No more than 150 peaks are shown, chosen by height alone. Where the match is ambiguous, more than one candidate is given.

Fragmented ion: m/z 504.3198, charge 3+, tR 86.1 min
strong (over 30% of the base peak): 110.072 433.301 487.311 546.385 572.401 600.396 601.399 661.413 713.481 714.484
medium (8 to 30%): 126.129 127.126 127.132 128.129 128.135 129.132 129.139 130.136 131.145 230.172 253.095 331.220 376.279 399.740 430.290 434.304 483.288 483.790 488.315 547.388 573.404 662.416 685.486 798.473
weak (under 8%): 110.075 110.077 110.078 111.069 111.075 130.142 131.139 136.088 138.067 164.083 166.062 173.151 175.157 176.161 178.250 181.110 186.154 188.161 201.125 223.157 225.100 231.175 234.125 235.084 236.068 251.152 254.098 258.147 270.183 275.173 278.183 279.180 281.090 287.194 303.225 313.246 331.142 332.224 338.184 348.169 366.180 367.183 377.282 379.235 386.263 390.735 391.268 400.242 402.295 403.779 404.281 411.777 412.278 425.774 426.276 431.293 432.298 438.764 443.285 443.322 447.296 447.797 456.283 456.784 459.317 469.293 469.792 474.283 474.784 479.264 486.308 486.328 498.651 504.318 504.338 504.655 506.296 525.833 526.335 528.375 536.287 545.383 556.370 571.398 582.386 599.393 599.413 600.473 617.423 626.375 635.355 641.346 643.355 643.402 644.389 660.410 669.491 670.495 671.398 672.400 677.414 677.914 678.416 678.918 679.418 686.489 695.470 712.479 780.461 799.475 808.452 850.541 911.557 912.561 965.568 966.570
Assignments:
ion	m/z
H immonium	110.072
reporter	126.129
reporter	127.126
reporter	127.132
reporter	128.129
reporter	128.135
reporter	129.132
reporter	129.139
reporter	130.136
reporter	130.142
reporter	131.139
reporter	131.145
internal-LH-CO	223.157
internal-HD-CO	225.100
cleaved tag	230.172
cleaved tag isotope	231.175
internal-LH	251.152
internal-HD	253.095
internal-HD isotope	254.098
internal-VGL	270.183
a1	303.225
b1	331.220
b1 isotope	332.224
internal-LHD	366.180
internal-LHD isotope	367.183
y1	376.279
y1 isotope	377.282
y5-H2O(2+)	390.735
y5(2+)	399.740
y5(2+) isotope	400.242
a2	402.295
b2-H2O	412.278
b6(2+)	425.774
b6(2+) isotope	426.276
b2	430.290
b2 isotope	431.293
y2	433.301
y2 isotope	434.304
y6(2+)	456.283
y6(2+) isotope	456.784
a3	459.317
b7-H2O(2+)	474.283
b7-H2O(2+) isotope	474.784
internal-LLHD	479.264
b7(2+)	483.288
b7(2+) isotope	483.790
b3	487.311
b3 isotope	488.315
parent(3+)	504.318
y3-H2O	528.375
y3	546.385
y3 isotope	547.388
a4	572.401
a4 isotope	573.404
b4-H2O	582.386
b4	600.396
b4 isotope	601.399
y4-H2O	643.402
y4-NH3	644.389
y4	661.413
y4 isotope	662.416
a5	685.486
a5 isotope	686.489
b5-H2O	695.470
b5	713.481
b5 isotope	714.484
y5-H2O	780.461
y5	798.473
y5 isotope	799.475
b6	850.541
y6	911.557
y6 isotope	912.561
b7	965.568
b7 isotope	966.570
Call: [+229.1629]-TVGLLHDIGK[+229.1629], high
PTMs: a TMT 6/10/11-plex tag on the N-terminus and a TMT 6/10/11-plex tag on K10; Chemical formula: C63[13C]8H121N15[15N]2O18; Monoisotopic mass: 1509.9285 Da; Precursor error: +6.0 ppm; Matched intensity: 91%; Bond coverage: 9 of 9; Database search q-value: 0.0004; Protein's organism: Desulfitobacterium hafniense

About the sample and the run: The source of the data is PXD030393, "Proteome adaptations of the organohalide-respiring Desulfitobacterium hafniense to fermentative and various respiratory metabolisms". Organism: Desulfitobacterium hafniense DCB-2. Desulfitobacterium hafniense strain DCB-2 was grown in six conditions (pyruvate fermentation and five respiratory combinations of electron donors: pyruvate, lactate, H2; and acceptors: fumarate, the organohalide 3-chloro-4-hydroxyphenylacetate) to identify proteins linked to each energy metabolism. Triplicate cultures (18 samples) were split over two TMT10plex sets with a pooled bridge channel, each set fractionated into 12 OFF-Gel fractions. Conditions of this sample: strain: DCB-2; material: cells; extract: OFF-Gel peptide fraction; fraction: 09. Enzyme used for proteolysis: trypsin. Instrument: Orbitrap Fusion Lumos (fragmentation by HCD).